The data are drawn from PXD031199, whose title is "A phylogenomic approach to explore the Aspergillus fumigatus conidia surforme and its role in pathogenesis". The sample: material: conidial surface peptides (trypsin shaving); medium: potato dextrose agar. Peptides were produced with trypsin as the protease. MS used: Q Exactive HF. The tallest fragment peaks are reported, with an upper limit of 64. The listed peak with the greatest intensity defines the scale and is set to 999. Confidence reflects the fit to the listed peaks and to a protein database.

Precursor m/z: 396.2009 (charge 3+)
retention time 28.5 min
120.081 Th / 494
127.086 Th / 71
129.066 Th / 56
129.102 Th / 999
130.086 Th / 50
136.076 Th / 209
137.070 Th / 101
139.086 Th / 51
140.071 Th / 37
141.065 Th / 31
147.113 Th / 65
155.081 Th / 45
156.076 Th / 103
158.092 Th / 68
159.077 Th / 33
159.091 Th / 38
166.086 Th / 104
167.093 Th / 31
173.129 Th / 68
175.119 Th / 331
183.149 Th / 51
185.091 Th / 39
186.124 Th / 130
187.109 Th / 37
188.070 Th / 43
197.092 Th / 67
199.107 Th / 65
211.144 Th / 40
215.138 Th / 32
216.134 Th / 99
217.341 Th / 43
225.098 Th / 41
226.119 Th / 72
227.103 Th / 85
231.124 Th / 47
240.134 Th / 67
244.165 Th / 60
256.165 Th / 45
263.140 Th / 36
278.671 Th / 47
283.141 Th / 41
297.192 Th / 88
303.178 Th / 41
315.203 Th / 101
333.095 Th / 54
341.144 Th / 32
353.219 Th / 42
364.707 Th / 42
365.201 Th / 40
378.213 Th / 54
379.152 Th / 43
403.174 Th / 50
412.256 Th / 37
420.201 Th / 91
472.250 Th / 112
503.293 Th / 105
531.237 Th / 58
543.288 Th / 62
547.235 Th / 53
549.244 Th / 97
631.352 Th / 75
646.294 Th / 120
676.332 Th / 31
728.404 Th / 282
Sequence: SKVPEPENMR, 0.99
Mods: none | Monoisotopic mass: 1185.5812 Da | Precursor mass error: -0.3 ppm | Bonds covered: 7 of 9 | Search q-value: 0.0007 | Precursor neutral mass: 1185.581 Da
Annotation:
- y1-NH3, 158.092
- y1, 175.119
- b2-NH3, 199.107
- b2, 216.134
- b3-H2O, 297.192
- b3, 315.203
- int. PEN, 341.144
- y3-NH3, 403.174
- b4, 412.256
- y3, 420.201
- y4-H2O, 531.237
- y4, 549.244
- y5, 646.294